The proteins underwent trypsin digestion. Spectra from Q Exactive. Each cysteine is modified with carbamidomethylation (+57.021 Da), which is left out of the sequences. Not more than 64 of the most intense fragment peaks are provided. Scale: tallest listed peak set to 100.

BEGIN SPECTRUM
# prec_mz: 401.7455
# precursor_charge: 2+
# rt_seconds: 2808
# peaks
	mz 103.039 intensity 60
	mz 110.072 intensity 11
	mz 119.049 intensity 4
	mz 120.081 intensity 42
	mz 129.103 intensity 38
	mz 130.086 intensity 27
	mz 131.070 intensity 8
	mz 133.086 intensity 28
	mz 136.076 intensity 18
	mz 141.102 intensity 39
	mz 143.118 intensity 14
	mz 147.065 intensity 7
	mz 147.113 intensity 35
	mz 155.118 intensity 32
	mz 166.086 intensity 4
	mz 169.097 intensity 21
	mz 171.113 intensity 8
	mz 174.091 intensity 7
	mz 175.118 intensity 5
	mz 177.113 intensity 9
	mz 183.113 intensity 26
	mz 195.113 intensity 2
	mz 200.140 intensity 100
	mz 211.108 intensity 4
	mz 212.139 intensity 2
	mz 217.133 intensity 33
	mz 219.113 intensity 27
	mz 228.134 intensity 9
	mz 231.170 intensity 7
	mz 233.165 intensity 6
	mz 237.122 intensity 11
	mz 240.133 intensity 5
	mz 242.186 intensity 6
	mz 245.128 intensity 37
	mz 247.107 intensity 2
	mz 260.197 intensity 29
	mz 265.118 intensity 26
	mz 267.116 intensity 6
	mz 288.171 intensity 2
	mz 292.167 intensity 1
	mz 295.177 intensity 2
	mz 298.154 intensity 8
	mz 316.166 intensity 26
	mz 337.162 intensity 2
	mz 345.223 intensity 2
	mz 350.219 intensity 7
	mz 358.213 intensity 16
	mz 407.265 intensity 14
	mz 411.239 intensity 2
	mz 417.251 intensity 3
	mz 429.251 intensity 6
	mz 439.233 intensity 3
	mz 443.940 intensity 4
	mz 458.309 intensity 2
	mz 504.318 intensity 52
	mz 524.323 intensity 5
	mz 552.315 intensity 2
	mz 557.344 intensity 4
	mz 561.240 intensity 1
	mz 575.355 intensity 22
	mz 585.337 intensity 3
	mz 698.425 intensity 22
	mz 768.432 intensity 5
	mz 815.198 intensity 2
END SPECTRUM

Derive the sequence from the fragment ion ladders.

The uncharged mass of the precursor at m/z 401.7455 (2+) is 801.476 Da.

y-ion ladder, read starting at the C-terminus, from H2O plus a proton (19.018):
y1 147.113: +128.095 = K
y2 260.197: +113.084 = L/I
y3 407.265: +147.068 = F
y4 504.318: +97.053 = P
y5 575.355: +71.037 = A
Remaining mass between the last y ion and MH+: 227.13 = perhaps A + R, or L/I + N, or Q + V (order unknown)

These steps get as far as [227.13 Da]APFLK, leaving the gaps open. I and L are not distinguished.

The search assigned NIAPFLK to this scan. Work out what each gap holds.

227.13: NI, 227.127 by calculation
Peptide mass: 801.475 Da (calculated).

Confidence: secure, 99%
Marked peaks:
120.081	imm(F)
129.103	y1-H2O+
130.086	y1-NH3+
147.113	y1+
200.140	a2+
211.108	b2-NH3+
228.134	b2+
242.186	y2-H2O+
260.197	y2+
316.166	int. APF
358.213	int. PFL
407.265	y3+
429.251	int. IAPF
504.318	y4+
575.355	y5+